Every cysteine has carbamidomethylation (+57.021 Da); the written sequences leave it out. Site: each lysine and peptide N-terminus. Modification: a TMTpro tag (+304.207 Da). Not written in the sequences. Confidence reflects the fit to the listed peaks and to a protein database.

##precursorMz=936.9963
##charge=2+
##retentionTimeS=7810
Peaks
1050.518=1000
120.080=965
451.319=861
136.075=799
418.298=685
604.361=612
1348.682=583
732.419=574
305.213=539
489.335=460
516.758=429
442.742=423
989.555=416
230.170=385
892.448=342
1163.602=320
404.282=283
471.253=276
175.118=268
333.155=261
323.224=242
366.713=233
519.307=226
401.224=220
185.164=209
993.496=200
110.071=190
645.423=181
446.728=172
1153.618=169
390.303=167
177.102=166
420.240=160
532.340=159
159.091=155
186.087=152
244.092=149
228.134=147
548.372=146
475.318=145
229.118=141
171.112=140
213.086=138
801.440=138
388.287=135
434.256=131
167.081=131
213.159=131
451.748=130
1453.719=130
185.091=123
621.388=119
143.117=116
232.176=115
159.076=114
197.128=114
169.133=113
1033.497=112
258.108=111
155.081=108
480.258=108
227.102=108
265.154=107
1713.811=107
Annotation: immonium F at 120.080; y2 at 265.154; whole tag at 305.213; int. QGF at 333.155; a1 at 390.303; b1 at 418.298; b2 at 489.335; b3 at 604.361; b4 at 732.419; b5 at 892.448; b6 at 993.496; b7-NH3 at 1033.497; b7 at 1050.518; b8 at 1163.602; b10 at 1348.682
Proposed peptides:
1) LADQCTGLQGFLVF - high
Mods: only the fixed ones
Error: +0.2 ppm
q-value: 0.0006
Neutral mass: 1871.978 Da
Termini: one end was not made by the enzyme
Order taken from the database: Q9-G10, F11-L12, V13-F14

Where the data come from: This sample is of Mus musculus origin. Proteins were cut into peptides with trypsin. Instrument used: Orbitrap Fusion Lumos.